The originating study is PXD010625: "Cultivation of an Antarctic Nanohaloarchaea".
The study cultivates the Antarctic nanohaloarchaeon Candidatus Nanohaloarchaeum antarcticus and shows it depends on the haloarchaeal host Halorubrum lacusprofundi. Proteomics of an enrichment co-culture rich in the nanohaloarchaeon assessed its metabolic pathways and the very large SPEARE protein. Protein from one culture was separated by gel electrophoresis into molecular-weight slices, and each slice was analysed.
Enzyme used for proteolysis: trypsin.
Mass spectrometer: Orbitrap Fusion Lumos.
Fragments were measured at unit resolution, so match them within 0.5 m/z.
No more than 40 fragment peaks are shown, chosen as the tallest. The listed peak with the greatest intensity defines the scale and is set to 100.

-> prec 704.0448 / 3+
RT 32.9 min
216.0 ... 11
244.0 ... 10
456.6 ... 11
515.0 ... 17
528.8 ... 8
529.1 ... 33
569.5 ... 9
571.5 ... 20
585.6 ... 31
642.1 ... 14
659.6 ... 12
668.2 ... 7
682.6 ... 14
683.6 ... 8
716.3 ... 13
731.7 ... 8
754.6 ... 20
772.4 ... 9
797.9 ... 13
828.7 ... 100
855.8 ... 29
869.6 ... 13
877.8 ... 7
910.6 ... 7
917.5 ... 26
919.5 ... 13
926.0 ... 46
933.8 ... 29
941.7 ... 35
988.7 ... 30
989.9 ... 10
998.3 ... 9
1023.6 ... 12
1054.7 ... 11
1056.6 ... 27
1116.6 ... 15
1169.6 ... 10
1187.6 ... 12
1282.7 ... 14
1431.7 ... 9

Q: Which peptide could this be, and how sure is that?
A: MKDNITTDHIIPATADILK (near certain, 99%)

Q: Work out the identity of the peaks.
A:
m/z 828.7: y8
m/z 926.0: y17^2 or b17^2
m/z 941.7: y9
m/z 529.1: b9^2
m/z 585.6: b10^2
m/z 1056.6: b9
m/z 642.1: b11^2
m/z 1282.7: b11
m/z 869.6: b16^2
m/z 919.5: b8
m/z 1054.7: y10
m/z 1169.6: b10
m/z 731.7: y7